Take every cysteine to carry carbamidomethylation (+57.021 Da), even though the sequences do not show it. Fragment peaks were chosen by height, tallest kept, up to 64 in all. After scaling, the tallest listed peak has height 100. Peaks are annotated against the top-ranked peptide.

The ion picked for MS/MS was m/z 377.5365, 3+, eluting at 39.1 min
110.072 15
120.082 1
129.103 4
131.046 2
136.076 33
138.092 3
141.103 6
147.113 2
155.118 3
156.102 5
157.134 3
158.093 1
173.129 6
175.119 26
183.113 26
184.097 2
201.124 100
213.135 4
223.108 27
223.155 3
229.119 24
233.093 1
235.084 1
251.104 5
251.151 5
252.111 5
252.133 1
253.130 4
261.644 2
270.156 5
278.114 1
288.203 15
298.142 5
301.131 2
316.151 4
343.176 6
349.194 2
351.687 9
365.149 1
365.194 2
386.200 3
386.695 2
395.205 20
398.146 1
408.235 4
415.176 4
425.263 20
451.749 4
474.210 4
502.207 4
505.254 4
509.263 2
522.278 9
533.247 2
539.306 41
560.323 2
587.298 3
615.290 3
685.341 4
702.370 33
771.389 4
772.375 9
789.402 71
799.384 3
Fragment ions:
mz,ion
201.124,a(2)
789.402,y(6)
539.306,y(4)
702.370,y(5)
136.076,imm(Y)
223.108,int. SY-CO
175.119,y(1)
229.119,b(2)
425.263,y(3)
395.205,y(6) 2+
110.072,imm(H)
288.203,y(2)
522.278,y(4)-NH3
351.687,y(5) 2+
772.375,y(6)-NH3
343.176,y(5)-NH3 2+
251.104,int. SY
298.142,int. DLS-H2O
252.111,int. NH
251.151,int. HL
270.156,y(4) 2+
213.135,y(3) 2+
771.389,y(6)-H2O
502.207,int. SYNH
316.151,int. DLS
685.341,y(5)-NH3
415.176,int. YNH
408.235,y(3)-NH3
451.749,y(7) 2+
386.200,y(6)-H2O 2+
223.155,int. HL-CO
261.644,y(4)-NH3 2+
386.695,y(6)-NH3 2+
365.194,int. NHL
509.263,y(8) 2+
233.093,int. SY-H2O
158.093,y(1)-NH3
278.114,int. YN
365.149,int. SYN
Top hit: LDLSYNHLR
Match probability: 99%
Calculated mass: 1129.5880 Da
Mass error: -0.3 ppm
Explained intensity: 85%
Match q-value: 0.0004
Species: Homo sapiens
Neutral mass: 1129.588 Da
Order taken from the database: none

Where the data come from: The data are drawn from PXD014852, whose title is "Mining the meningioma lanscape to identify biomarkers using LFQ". Taxon: Homo sapiens. Conditions of this sample: material: brain tumor tissue; clinical group: meningioma. Proteins were proteolysed with trypsin. Mass spectrometer Q Exactive, fragmentation HCD.